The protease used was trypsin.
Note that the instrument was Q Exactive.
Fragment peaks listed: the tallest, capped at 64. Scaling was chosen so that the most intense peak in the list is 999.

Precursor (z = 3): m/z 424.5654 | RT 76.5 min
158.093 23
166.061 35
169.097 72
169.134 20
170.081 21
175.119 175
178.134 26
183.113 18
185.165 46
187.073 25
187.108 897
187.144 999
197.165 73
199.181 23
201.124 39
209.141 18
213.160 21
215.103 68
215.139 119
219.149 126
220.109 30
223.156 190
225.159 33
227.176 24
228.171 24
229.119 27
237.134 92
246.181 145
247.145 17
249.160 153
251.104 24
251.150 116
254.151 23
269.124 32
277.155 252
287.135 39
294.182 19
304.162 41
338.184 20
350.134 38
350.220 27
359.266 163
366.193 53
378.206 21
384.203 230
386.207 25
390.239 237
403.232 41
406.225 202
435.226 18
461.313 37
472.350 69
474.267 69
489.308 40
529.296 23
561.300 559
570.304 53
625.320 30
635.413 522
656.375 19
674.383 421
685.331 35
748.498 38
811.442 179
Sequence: DVFVHISAVER
Certainty: 99%
Modified residues: none | Elemental formula: C57H90N16O17 | Mass error: +5.8 ppm | Intensity explained: 42% | Cleavages seen: 8 of 10 | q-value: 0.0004 | Observed mass: 1270.674 Da
Labelled peaks:
158.093 23 y1-NH3
166.061 35 none
169.097 72 none
169.134 20 none
170.081 21 none
175.119 175 y1
178.134 26 none
183.113 18 none
185.165 46 none
187.073 25 none
187.108 897 a2
187.144 999 none
197.165 73 none
199.181 23 none
201.124 39 none
209.141 18 none
213.160 21 none
215.103 68 b2
215.139 119 none
219.149 126 none
220.109 30 none
223.156 190 none
225.159 33 none
227.176 24 none
228.171 24 none
229.119 27 none
237.134 92 none
246.181 145 none
247.145 17 none
249.160 153 none
251.104 24 none
251.150 116 none
254.151 23 none
269.124 32 none
277.155 252 none
287.135 39 y2-NH3
294.182 19 none
304.162 41 y2
338.184 20 int. HIS
350.134 38 none
350.220 27 int. VHI
359.266 163 none
366.193 53 none
378.206 21 none
384.203 230 int. FVH
386.207 25 y3-NH3
390.239 237 none
403.232 41 y3
406.225 202 y7 2+
435.226 18 b8 2+
461.313 37 none
472.350 69 none
474.267 69 y4
489.308 40 none
529.296 23 y9 2+
561.300 559 y5
570.304 53 none
625.320 30 none
635.413 522 none
656.375 19 y6-H2O
674.383 421 y6
685.331 35 none
748.498 38 none
811.442 179 y7